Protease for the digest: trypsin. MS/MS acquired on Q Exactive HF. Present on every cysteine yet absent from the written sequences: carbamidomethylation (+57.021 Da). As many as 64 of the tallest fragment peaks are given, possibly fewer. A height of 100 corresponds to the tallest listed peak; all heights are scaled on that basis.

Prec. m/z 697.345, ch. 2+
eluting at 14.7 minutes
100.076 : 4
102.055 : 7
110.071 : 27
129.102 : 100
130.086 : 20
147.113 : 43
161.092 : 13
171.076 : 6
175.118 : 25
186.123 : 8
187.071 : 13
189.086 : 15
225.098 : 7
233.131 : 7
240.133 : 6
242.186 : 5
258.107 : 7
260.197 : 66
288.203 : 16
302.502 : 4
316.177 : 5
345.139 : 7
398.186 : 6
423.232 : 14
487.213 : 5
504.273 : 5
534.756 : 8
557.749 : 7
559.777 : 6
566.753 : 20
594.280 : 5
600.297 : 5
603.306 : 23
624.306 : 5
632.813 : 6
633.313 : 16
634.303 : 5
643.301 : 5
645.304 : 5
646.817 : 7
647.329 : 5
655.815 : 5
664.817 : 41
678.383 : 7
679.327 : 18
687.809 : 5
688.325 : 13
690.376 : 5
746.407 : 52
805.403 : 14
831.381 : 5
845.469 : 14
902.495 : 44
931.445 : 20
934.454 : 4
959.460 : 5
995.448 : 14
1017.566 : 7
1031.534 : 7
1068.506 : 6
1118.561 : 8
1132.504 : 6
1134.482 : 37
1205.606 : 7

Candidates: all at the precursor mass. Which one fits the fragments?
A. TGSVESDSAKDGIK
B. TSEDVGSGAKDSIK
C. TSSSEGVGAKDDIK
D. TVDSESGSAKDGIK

The answer is C. The number of matched b and y ions is 4 for A, 7 for B, 13 for C and 4 for D.

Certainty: firm
Fragment assignments: {"102.055": "immonium E", "129.102": "y1-H2O", "130.086": "y1-NH3", "147.113": "y1", "161.092": "a2", "171.076": "b2-H2O", "187.071": "int EG", "189.086": "b2", "242.186": "y2-H2O", "258.107": "b3-H2O", "260.197": "y2", "345.139": "b4-H2O", "559.777": "y11^2+", "603.306": "y12^2+", "646.817": "y13^2+", "688.325": "parent-H2O^2+", "746.407": "y7", "845.469": "y8", "902.495": "y9", "1031.534": "y10", "1118.561": "y11", "1134.482": "b12", "1205.606": "y12"}
Further peaks fit a co-eluting peptide: M[Oxidation]IHSQM[Oxidation]ESEIR (2+, m/z 696.81): y1 175.118, y2 288.203, b3 398.186, y4 504.273, y8 995.448, y9 1132.504